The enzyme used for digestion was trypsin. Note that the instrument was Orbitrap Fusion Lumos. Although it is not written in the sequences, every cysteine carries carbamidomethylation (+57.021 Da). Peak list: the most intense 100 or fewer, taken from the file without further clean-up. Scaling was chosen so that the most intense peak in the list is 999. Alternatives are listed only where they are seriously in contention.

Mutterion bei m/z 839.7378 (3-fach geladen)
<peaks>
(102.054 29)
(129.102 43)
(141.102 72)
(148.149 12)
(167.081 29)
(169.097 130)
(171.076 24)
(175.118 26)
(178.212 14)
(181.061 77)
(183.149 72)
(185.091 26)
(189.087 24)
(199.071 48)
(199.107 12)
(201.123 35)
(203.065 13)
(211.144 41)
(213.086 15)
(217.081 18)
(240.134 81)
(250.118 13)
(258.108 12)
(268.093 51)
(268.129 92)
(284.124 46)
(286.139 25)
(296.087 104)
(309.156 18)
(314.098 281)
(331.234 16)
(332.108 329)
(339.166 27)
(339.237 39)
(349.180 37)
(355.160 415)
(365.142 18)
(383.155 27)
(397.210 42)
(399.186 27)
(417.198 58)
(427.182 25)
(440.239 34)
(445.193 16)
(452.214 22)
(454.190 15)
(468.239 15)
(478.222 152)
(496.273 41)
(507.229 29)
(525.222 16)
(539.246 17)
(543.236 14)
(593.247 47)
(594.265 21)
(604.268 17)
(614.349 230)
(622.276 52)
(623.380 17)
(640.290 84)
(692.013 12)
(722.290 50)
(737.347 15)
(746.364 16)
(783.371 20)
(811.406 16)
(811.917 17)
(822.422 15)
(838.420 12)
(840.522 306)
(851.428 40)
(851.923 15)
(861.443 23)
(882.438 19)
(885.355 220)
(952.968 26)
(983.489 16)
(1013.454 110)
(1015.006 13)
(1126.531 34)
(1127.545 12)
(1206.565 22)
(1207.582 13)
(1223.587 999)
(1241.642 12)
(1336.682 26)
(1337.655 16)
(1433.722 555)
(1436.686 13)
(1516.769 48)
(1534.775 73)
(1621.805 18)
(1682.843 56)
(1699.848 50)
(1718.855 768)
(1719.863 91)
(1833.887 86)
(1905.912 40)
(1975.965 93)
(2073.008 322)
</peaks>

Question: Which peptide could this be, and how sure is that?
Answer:
* ESDLPAADPSTPIPLKYEDESSR (confidence 99%)

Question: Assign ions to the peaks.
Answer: 175.118 (y1), 349.180 (y3), 478.222 (y4), 593.247 (y5), 722.290 (y6), 885.355 (y7), 1013.454 (y8), 507.229 (y8^2+), 1126.531 (y9), 1223.587 (y10), 1336.682 (y11), 1433.722 (y12), 1534.775 (y13), 1621.805 (y14), 811.406 (y14^2+), 1718.855 (y15), 1833.887 (y16), 952.968 (y17^2+), 1975.965 (y18), 2073.008 (y19), 217.081 (b2), 332.108 (b3), 445.193 (b4), 1206.565 (y10-NH3), 1516.769 (y13-H2O), 851.428 (y15-NH3^2+), 199.071 (b2-H2O), 314.098 (b3-H2O), 427.182 (b4-H2O), 102.054 (a1), 189.087 (a2), 417.198 (a4), 141.102 (PA-CO internal), 167.081 (PS-H2O internal), 169.097 (PA internal), 183.149 (LP-CO internal), 185.091 (PS internal), 199.107 (TP internal), 203.065 (SD internal), 211.144 (LP internal), 213.086 (DP internal), 240.134 (PAA internal), 258.108 (AAD internal), 268.129 (PST-H2O internal), 284.124 (ADP internal), 286.139 (PST internal), 339.237 (PLK internal), 355.160 (PAAD internal), 397.210 (DLPA internal), 452.214 (PAADP internal), 496.273 (PSTPI internal), 539.246 (PAADPS internal), 851.923 (y15-NH3^2+ M+1), 1719.863 (y15 M+1)